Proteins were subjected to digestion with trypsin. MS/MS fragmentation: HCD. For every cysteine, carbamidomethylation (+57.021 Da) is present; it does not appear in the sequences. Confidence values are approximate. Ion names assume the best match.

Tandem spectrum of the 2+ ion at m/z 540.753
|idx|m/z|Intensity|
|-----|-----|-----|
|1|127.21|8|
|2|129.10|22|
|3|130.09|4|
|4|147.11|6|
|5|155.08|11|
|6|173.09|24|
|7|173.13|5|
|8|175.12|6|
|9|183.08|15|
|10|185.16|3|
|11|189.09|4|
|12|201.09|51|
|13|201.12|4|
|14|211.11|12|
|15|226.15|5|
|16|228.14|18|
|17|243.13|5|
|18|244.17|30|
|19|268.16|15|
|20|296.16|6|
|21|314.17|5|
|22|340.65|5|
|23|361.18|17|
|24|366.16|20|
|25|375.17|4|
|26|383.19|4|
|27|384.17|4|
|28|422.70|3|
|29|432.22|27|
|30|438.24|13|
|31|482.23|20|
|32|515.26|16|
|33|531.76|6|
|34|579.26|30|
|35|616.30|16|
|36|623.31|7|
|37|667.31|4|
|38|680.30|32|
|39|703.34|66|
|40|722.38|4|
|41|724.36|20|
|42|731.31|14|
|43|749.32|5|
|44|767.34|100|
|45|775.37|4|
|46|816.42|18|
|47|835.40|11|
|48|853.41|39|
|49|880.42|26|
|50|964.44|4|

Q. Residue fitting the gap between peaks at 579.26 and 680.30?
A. The gap is 101.04, which matches threonine (T), residue mass 101.05.

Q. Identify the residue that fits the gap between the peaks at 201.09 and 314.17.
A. The interval measures 113.08 and matches leucine or isoleucine (L/I), residue mass 113.08.

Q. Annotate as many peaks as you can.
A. 175.12 [y1], 361.18 [y3], 432.22 [y4], 579.26 [y5], 680.30 [y6], 340.65 [y6^2], 767.34 [y7], 384.17 [y7^2], 880.42 [y8], 201.09 [b2], 314.17 [b3], 515.26 [y5-CH4SO], 616.30 [y6-CH4SO], 703.34 [y7-CH4SO], 749.32 [y7-H2O], 375.17 [y7-H2O^2], 816.42 [y8-CH4SO], 183.08 [b2-H2O], 296.16 [b3-H2O], 383.19 [b4-H2O], 173.09 [a2], 531.76 [prec-H2O^2], 173.13 [internal IS-CO], 189.09 [internal ST], 201.12 [internal IS]

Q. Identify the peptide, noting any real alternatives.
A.
1) EAISTM[Oxidation]AGER [99%]

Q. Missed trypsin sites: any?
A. No missed sites.

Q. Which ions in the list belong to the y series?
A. y1, y3, y4, y5, y6, y7 and y8.

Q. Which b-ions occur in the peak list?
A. b2 and b3.

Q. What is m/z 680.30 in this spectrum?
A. m/z 680.30 corresponds to y6, i.e. the last 6 residues (TMAGER), charge 1+.